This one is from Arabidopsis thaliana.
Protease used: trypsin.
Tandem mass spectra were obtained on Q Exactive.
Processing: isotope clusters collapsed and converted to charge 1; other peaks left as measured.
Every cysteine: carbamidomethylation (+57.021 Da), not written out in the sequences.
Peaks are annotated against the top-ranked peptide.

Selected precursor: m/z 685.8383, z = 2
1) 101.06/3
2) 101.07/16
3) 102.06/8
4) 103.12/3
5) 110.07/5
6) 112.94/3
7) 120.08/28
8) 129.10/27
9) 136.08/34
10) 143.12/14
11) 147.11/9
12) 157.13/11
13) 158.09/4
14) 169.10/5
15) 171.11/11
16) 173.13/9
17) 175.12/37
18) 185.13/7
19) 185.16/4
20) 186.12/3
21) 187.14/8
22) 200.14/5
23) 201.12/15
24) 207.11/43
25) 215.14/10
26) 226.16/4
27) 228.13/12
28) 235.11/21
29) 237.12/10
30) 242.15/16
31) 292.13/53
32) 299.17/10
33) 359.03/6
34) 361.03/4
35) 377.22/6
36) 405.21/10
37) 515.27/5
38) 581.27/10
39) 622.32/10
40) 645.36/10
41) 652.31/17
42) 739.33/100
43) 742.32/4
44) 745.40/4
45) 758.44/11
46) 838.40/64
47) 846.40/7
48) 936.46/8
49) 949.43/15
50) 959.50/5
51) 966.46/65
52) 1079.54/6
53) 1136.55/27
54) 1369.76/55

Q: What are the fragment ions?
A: y1 +R (175.12), y5 (581.27), y6 +A (652.31), y7 +S (739.33), y8 +V (838.40), y9 +Q (966.46), y10 +L (1079.54), y11 +G (1136.55), b2 +SF (235.11), b3 +G (292.13), b4 +L (405.21), y1-17 (158.09), y9-17 (949.43), b5-18 (515.27), a2 (207.11), a4 (377.22), int. GL-28 (143.12), int. GL (171.11), int. QV-28 (200.14), int. QV (228.13), int. LQ (242.15), int. GLQ (299.17), imm Q (101.07), imm F (120.08), imm Y (136.08)

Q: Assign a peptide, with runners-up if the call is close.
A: SFGLQVSAAGYDR - 99%